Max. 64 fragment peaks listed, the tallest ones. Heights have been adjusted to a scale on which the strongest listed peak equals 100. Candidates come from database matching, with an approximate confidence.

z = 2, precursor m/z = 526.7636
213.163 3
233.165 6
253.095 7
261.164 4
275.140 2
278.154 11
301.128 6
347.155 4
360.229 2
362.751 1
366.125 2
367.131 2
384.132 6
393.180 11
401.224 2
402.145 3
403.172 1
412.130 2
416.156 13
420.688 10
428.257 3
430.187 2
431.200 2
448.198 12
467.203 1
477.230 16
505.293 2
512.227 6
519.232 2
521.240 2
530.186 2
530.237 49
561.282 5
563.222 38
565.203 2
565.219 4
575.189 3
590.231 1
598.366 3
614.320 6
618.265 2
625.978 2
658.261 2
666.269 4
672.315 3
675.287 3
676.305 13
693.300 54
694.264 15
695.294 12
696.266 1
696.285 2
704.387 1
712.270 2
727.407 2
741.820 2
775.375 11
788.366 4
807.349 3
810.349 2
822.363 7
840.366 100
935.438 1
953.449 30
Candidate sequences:
#1 VLFYHDMK (secure, 99%)
Elemental formula: C50H73N11O12S
Theoretical neutral mass: 1051.5161 Da
Intensity explained: 76%
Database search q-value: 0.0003
Order not fixed by the main ion series: M7-K8
Fragment assignments: {"278.15": "y(2)", "393.18": "y(3)", "530.24": "y(4)", "693.30": "y(5)", "347.16": "y(5)^2", "840.37": "y(6)", "420.69": "y(6)^2", "953.45": "y(7)", "477.23": "y(7)^2", "213.16": "b(2)", "360.23": "b(3)", "775.38": "b(6)", "512.23": "y(4)-H2O", "675.29": "y(5)-H2O", "822.36": "y(6)-H2O", "935.44": "y(7)-H2O", "253.10": "int(HD)", "301.13": "int(YH)", "384.13": "int(HDM)", "416.16": "int(YHD)", "448.20": "int(FYH)", "561.28": "int(LFYH)", "563.22": "int(FYHD)"}

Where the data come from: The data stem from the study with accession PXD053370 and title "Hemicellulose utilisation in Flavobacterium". This sample is of Flavobacterium sp. F52 origin. Experimental condition: strain: DSM2064 (UW101); material: whole cells; medium: minimal A medium with xyloglucan. Peptides were generated by digestion with trypsin. The instrument in this experiment was Orbitrap Fusion.